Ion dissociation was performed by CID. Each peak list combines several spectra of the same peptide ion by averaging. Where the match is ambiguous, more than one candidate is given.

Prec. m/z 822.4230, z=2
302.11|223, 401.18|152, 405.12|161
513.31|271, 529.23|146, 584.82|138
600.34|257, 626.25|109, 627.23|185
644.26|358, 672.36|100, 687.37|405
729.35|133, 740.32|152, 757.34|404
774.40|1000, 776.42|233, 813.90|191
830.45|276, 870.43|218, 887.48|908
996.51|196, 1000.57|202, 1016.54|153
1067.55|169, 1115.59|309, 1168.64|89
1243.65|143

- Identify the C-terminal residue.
  Arginine (R).

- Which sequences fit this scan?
  WDVQDIISSSPQLR, almost certain, 99%

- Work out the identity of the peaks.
  y4	513.31
y5 +S	600.34
y6 +S	687.37
y7 +S	774.40
y8 +I	887.48
y9 +I	1000.57
y10 +D	1115.59
y11 +Q	1243.65
b2 +WD	302.11
b3 +V	401.18
b4 +Q	529.23
b5 +D	644.26
b6 +I	757.34
b7 +I	870.43
b5-H2O	626.25
b5-NH3	627.23
b6-NH3	740.32
a6	729.35
p-NH3^2+	813.90

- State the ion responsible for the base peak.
  At m/z 774.40 the ion is y7, which denotes the last 7 residues (SSSPQLR), charge 1+.

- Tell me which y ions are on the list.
  y4, y5, y6, y7, y8, y9, y10 and y11.

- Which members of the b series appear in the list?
  b2, b3, b4, b5, b6 and b7.

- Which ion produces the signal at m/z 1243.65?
  The annotation at m/z 1243.65 is y11, which stands for the last 11 residues (QDIISSSPQLR), charge 1+.